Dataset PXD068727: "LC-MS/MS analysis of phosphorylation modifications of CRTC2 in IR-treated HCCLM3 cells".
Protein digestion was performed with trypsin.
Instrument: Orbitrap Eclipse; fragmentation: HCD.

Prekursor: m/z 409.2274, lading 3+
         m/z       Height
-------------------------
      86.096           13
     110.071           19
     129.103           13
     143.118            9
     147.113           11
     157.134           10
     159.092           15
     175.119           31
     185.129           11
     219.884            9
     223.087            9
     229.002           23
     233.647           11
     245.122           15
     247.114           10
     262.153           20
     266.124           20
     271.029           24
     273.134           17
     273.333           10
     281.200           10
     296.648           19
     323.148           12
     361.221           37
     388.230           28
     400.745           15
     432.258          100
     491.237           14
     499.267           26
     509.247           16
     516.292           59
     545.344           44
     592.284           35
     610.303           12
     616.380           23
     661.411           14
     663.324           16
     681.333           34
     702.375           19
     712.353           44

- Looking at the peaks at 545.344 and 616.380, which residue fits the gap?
  That is a gap of 71.036, so it matches alanine (A) (residue mass 71.037).

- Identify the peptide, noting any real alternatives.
  #1 HQGSVTALAVSR	almost certain, 99%

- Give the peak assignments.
  L/I immonium 86.096 | H immonium 110.071 | int(AL-CO) 157.134 | y(1) 175.119 | int(AL) 185.129 | y(2)-NH3 245.122 | y(2) 262.153 | b(2) 266.124 | b(6)-H2O²⁺ 296.648 | b(3) 323.148 | y(3) 361.221 | y(4) 432.258 | b(5)-H2O 491.237 | b(5) 509.247 | y(5) 545.344 | b(6)-H2O 592.284 | b(6) 610.303 | y(6) 616.380 | b(7)-H2O 663.324 | b(7) 681.333

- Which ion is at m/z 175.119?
  Ion: y(1). m/z: 175.119. Corresponds to the last residue (R), charge 1+.

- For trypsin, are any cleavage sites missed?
  Zero missed sites.

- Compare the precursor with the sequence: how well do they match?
  Referenced to the computed m/z of 409.2264, the error is +2.4 ppm.